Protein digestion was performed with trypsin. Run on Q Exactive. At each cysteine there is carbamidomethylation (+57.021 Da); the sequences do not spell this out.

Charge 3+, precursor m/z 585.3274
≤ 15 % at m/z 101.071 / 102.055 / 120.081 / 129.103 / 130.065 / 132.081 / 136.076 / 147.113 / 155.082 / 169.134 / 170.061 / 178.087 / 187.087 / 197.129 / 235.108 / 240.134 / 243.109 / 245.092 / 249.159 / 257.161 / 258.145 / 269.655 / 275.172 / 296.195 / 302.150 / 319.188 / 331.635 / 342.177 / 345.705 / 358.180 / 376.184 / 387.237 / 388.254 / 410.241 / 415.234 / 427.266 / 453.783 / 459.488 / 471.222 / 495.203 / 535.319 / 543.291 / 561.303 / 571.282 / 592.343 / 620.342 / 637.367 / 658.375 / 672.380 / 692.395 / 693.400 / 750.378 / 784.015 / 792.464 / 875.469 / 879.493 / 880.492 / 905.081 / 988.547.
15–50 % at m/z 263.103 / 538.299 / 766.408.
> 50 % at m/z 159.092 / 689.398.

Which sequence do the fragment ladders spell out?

Precursor m/z 585.3274 at 3+ works out to 1752.960 Da neutral mass.

y ions in order from the C-terminus, measured from water plus a proton (19.018):
y1 147.113: +128.095 = K
y2 275.172: +128.059 = Q
y3 388.254: +113.082 = L/I
y4 535.319: +147.065 = F
y5 592.343: +57.024 = G
y6 689.398: +97.055 = P
y7 875.469: +186.071 = W
y8 988.547: +113.078 = L/I
From: last y ion; to: whole peptide (MH+); difference: 765.42 = unidentified residues

b series, N-terminal residue first, counted from a proton (1.007):
b2 197.129: +196.122 = maybe P + V; order not shown
b3 296.195: +99.066 = V
b4 410.241: +114.046 = N
b5 538.299: +128.058 = Q
b6 637.367: +99.068 = V
b7 766.408: +129.041 = E
b8 879.493: +113.085 = L/I

Partial sequence: <196.122>VNQVELWPGFLQK. Read L as L or I.

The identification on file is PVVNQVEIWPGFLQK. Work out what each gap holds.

Gap 196.122 -> PV (196.121)
Calculated mass 1752.956 Da; observed 1752.960 Da.

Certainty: firm, 99%
Peak identities: 147.113 = y1+; 275.172 = y2+; 388.254 = y3+; 535.319 = y4+; 592.343 = y5+; 689.398 = y6+; 875.469 = y7+; 988.547 = y8+; 197.129 = b2+; 296.195 = b3+; 410.241 = b4+; 538.299 = b5+; 637.367 = b6+; 766.408 = b7+; 879.493 = b8+; 129.103 = y1-H2O+; 257.161 = y2-H2O+; 258.145 = y2-NH3+; 672.380 = y6-NH3+; 620.342 = b6-NH3+; 169.134 = a2+; 155.082 = internal PG; 243.109 = internal NQ; 302.150 = internal PGF; 342.177 = internal VNQ; 415.234 = internal PGFL; 471.222 = internal NQVE; 543.291 = internal PGFLQ; 101.071 = imm(Q); 102.055 = imm(E); 120.081 = imm(F); 159.092 = imm(W)